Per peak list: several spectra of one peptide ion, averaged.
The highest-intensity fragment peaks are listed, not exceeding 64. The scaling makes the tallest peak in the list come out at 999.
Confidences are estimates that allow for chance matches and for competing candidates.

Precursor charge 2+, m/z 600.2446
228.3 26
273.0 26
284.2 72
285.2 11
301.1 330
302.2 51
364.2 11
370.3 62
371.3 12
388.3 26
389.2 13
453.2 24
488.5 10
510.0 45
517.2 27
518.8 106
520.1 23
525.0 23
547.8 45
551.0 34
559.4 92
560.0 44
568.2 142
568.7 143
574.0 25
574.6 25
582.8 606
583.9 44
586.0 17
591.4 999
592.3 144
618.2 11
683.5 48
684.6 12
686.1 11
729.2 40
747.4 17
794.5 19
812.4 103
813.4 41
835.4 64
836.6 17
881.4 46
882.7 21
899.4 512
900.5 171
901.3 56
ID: YHSETEM(ox)MR
Estimated probability: 55%
Alternative assignments: YHSETEMM(ox)R [40%]
Source protein: Glycine dehydrogenase (decarboxylating) (gcvP, P33195)
Residues: 482-490
Species: Escherichia coli
Identified fragments for the first candidate:
228.3 26 ?
273.0 26 ?
284.2 72 ?
285.2 11 ?
301.1 330 b2+
302.2 51 ?
364.2 11 ?
370.3 62 b3-H2O+
371.3 12 b3-H2O+ isotope
388.3 26 b3+
389.2 13 ?
453.2 24 y3+
488.5 10 ?
510.0 45 ?
517.2 27 b4+
518.8 106 y8++
520.1 23 ?
525.0 23 ?
547.8 45 ?
551.0 34 ?
559.4 92 ?
560.0 44 ?
568.2 142 ?
568.7 143 ?
574.0 25 ?
574.6 25 ?
582.8 606 ?
583.9 44 ?
586.0 17 ?
591.4 999 prec-H2O++
592.3 144 ?
618.2 11 ?
683.5 48 y5+
684.6 12 y5+ isotope
686.1 11 ?
729.2 40 b6-H2O+
747.4 17 ?
794.5 19 ?
812.4 103 y6+
813.4 41 y6+ isotope
835.4 64 ?
836.6 17 ?
881.4 46 y7-H2O+
882.7 21 ?
899.4 512 y7+
900.5 171 y7+ isotope
901.3 56 ?

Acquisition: The analysed material came from Escherichia coli. Fragmented by CID. Fragments were measured at unit resolution, so match them within 0.5 m/z.